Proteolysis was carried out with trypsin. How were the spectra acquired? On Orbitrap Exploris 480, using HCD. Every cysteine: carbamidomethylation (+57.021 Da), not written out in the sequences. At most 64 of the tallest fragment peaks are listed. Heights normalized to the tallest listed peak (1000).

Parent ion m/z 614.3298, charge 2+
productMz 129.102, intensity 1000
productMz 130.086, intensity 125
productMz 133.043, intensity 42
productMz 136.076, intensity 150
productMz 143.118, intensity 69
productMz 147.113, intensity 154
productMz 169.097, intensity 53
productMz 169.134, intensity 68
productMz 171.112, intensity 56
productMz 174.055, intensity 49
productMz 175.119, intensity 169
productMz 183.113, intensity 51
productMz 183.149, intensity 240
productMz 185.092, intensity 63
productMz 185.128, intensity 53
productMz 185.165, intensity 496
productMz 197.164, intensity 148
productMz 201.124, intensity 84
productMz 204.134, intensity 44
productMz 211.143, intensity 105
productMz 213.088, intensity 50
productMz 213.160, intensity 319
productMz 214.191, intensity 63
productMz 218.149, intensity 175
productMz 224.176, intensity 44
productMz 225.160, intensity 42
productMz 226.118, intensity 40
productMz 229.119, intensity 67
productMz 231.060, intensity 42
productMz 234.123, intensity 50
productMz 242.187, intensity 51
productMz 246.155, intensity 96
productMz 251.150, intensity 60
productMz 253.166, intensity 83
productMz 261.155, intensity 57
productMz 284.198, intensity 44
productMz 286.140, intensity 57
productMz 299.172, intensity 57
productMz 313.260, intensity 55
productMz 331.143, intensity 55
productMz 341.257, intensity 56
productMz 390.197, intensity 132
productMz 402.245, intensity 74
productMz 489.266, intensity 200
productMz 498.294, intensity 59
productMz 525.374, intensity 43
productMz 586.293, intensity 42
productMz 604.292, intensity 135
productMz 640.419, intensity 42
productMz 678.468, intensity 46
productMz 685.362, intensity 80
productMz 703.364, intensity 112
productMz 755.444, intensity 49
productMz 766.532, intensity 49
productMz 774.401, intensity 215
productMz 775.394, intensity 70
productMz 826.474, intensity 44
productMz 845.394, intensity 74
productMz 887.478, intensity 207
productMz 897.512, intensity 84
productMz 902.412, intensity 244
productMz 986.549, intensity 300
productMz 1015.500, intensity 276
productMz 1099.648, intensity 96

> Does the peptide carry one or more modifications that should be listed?
Negative.

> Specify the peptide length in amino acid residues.
The peptide is 12 residues long.

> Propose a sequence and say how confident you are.
1. IVLGCAPDVAGR [secure]

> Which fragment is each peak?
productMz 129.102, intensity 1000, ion ?
productMz 130.086, intensity 125, ion ?
productMz 133.043, intensity 42, ion immonium C(cam)
productMz 136.076, intensity 150, ion ?
productMz 143.118, intensity 69, ion ?
productMz 147.113, intensity 154, ion ?
productMz 169.097, intensity 53, ion ?
productMz 169.134, intensity 68, ion ?
productMz 171.112, intensity 56, ion ?
productMz 174.055, intensity 49, ion ?
productMz 175.119, intensity 169, ion y1
productMz 183.113, intensity 51, ion ?
productMz 183.149, intensity 240, ion ?
productMz 185.092, intensity 63, ion ?
productMz 185.128, intensity 53, ion ?
productMz 185.165, intensity 496, ion a2
productMz 197.164, intensity 148, ion ?
productMz 201.124, intensity 84, ion ?
productMz 204.134, intensity 44, ion ?
productMz 211.143, intensity 105, ion ?
productMz 213.088, intensity 50, ion ?
productMz 213.160, intensity 319, ion b2
productMz 214.191, intensity 63, ion ?
productMz 218.149, intensity 175, ion ?
productMz 224.176, intensity 44, ion ?
productMz 225.160, intensity 42, ion ?
productMz 226.118, intensity 40, ion ?
productMz 229.119, intensity 67, ion ?
productMz 231.060, intensity 42, ion ?
productMz 234.123, intensity 50, ion ?
productMz 242.187, intensity 51, ion ?
productMz 246.155, intensity 96, ion ?
productMz 251.150, intensity 60, ion ?
productMz 253.166, intensity 83, ion ?
productMz 261.155, intensity 57, ion ?
productMz 284.198, intensity 44, ion ?
productMz 286.140, intensity 57, ion internal DVA
productMz 299.172, intensity 57, ion ?
productMz 313.260, intensity 55, ion ?
productMz 331.143, intensity 55, ion internal LGC
productMz 341.257, intensity 56, ion ?
productMz 390.197, intensity 132, ion ?
productMz 402.245, intensity 74, ion y4
productMz 489.266, intensity 200, ion ?
productMz 498.294, intensity 59, ion ?
productMz 525.374, intensity 43, ion ?
productMz 586.293, intensity 42, ion ?
productMz 604.292, intensity 135, ion ?
productMz 640.419, intensity 42, ion ?
productMz 678.468, intensity 46, ion ?
productMz 685.362, intensity 80, ion y7
productMz 703.364, intensity 112, ion ?
productMz 755.444, intensity 49, ion ?
productMz 766.532, intensity 49, ion ?
productMz 774.401, intensity 215, ion ?
productMz 775.394, intensity 70, ion ?
productMz 826.474, intensity 44, ion ?
productMz 845.394, intensity 74, ion y8
productMz 887.478, intensity 207, ion ?
productMz 897.512, intensity 84, ion ?
productMz 902.412, intensity 244, ion y9
productMz 986.549, intensity 300, ion ?
productMz 1015.500, intensity 276, ion y10
productMz 1099.648, intensity 96, ion ?
Likely co-fragmented peptide: KIVLAVDVGDAK (2+), giving y1 147.113, y2 218.149, b2 242.187, b3 341.257, y4 390.197, y5 489.266, b5 525.374, y6 604.292, y7 703.364, y8 774.401, y9 887.478, y10 986.549